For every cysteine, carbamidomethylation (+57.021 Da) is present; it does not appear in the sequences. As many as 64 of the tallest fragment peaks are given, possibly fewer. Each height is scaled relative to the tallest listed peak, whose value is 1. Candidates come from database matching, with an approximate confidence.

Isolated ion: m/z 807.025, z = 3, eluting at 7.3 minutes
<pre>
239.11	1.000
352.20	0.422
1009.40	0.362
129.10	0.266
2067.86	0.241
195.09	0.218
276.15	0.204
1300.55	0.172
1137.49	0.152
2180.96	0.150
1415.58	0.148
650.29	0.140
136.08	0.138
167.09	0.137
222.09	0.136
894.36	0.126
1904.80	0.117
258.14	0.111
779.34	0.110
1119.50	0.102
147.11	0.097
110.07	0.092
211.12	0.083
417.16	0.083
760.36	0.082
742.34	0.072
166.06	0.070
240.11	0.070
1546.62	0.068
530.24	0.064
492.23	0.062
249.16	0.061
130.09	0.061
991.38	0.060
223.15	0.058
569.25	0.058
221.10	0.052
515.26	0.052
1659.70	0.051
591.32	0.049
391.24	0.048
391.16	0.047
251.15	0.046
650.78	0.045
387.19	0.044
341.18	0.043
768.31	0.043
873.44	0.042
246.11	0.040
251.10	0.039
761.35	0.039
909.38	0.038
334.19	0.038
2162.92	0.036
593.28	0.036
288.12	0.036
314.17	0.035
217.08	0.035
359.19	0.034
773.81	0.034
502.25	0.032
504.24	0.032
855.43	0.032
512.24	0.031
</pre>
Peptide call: THIYSGTLMDYKDDEGTSEEK
Confidence: very strong
Also possible: none in contention
Modified residues: none
Monoisotopic mass: 2418.0533 Da
Matched intensity: 82%
Bonds covered: 17 of 20
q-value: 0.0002
Measured neutral mass: 2418.053 Da
Order not fixed by the main ion series: T1-H2, G6-T7, S18-E19
Assigned peaks: 110.07 [imm H], 129.10 [y1-H2O], 130.09 [y1-NH3], 136.08 [imm Y], 147.11 [y1], 211.12 [a2], 217.08 [internal SE], 221.10 [b2-H2O], 223.15 [internal HI-CO], 239.11 [b2], 246.11 [internal SGT], 251.10 [internal YS], 251.15 [internal HI], 258.14 [y2-H2O], 276.15 [y2], 288.12 [internal EGT], 334.19 [b3-H2O], 352.20 [b3], 359.19 [internal SGTL], 387.19 [y3-H2O], 492.23 [y4], 515.26 [b4], 569.25 [y10++], 593.28 [y5], 650.29 [y6], 650.78 [y11++], 742.34 [b7-H2O], 760.36 [b7], 773.81 [y13++], 779.34 [y7], 855.43 [b8-H2O], 873.44 [b8], 894.36 [y8], 909.38 [y16++], 991.38 [y9-H2O], 1009.40 [y9], 1119.50 [b10], 1137.49 [y10], 1300.55 [y11], 1415.58 [y12], 1546.62 [y13], 1659.70 [y14], 1904.80 [y17], 2067.86 [y18], 2162.92 [y19-H2O], 2180.96 [y19]

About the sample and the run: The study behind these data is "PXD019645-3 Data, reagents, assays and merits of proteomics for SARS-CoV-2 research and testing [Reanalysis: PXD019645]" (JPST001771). The protease here was trypsin. MS/MS acquired on Orbitrap Fusion Lumos.